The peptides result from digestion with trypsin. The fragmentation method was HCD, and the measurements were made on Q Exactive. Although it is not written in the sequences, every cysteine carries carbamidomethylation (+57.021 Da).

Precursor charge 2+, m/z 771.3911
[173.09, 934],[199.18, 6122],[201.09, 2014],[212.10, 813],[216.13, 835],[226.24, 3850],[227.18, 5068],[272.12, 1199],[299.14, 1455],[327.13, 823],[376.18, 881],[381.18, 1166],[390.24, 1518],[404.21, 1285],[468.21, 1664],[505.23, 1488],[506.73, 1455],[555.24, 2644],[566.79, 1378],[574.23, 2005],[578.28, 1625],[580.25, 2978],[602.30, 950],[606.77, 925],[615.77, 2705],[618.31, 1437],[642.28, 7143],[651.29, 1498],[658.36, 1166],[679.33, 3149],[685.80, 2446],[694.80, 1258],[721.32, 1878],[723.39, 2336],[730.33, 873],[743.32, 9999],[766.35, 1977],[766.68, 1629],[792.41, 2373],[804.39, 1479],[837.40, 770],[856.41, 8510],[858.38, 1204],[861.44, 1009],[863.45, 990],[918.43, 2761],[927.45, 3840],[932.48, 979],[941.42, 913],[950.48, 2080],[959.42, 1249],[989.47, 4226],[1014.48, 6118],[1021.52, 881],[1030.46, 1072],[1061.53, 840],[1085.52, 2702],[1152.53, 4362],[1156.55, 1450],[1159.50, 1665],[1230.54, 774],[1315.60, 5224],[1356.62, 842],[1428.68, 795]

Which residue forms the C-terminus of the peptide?
Lysine (K)

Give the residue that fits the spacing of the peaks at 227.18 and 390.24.
The match is tyrosine (Y): gap 163.06, residue mass 163.06.

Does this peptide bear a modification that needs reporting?
None.

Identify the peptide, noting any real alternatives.
#1 ILYYANWLENDK, fairly high

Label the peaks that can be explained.
a2	199.18
b2	227.18
y3	376.18
b3	390.24
y4	505.23
y5	618.31
y6	804.39
y7	918.43
y8	989.47
y9	1152.53
y10	1315.60
y11	1428.68